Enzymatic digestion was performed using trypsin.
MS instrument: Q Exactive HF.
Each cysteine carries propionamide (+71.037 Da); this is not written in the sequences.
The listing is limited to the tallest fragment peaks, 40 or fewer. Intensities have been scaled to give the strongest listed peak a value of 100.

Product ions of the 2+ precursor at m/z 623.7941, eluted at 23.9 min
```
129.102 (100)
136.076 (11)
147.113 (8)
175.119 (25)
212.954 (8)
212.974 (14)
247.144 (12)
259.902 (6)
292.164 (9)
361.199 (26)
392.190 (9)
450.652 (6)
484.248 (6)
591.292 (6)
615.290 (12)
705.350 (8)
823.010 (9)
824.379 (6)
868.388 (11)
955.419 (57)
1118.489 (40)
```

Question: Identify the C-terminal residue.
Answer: Arginine, R.

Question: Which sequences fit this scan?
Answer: KYSYNTEWR
Est. probability: 99%

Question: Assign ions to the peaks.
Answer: 175.119 y_1 | 361.199 y_2 | 591.292 y_4 | 868.388 y_6 | 955.419 y_7 | 1118.489 y_8 | 292.164 b_2 | 615.290 precursor-17^2 | 136.076 immonium Y

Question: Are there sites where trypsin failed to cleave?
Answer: Yes, 1: after K1.